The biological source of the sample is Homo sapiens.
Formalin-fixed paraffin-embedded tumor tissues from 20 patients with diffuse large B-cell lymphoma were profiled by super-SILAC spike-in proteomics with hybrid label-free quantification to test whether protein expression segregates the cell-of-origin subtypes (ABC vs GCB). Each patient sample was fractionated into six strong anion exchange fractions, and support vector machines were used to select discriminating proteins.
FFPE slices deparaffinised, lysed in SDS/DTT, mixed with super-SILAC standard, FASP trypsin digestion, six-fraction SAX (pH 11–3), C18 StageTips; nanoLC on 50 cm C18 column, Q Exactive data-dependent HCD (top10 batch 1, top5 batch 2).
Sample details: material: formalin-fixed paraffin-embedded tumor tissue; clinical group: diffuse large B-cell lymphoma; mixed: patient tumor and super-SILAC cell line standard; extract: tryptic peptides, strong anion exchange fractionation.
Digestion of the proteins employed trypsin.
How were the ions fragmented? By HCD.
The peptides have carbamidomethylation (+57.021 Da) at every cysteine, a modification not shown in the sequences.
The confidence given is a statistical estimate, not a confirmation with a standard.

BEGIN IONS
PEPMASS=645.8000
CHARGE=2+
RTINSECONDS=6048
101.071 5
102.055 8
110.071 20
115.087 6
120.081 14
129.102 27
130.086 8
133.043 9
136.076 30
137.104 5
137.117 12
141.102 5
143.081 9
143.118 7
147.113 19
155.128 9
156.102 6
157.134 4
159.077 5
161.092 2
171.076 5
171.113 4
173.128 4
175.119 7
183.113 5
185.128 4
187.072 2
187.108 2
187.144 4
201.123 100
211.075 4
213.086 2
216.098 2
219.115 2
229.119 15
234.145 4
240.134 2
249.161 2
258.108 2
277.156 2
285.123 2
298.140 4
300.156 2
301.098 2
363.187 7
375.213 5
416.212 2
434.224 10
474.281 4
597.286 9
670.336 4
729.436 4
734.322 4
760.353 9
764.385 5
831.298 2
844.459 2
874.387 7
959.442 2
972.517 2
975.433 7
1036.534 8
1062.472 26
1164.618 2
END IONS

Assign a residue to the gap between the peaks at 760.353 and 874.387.
The match is asparagine (N): gap 114.034, residue mass 114.043.

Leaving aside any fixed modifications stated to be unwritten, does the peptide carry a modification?
Yes, modified as follows: deamidation on Q10.

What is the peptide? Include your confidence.
1. DISTNYYASQ[+0.9840]K | 0.99

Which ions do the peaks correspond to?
[(129.102, "y(1)-H2O"), (130.086, "y(1)-NH3"), (136.076, "imm Y"), (147.113, "y(1)"), (159.077, "int(AS)"), (201.123, "a(2)"), (216.098, "int(TN)"), (229.119, "b(2)"), (298.140, "b(3)-H2O"), (363.187, "y(3)"), (416.212, "y(4)-H2O"), (434.224, "y(4)"), (597.286, "y(5)"), (760.353, "y(6)"), (874.387, "y(7)"), (975.433, "y(8)"), (1062.472, "y(9)")]

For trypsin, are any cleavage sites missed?
Zero missed sites.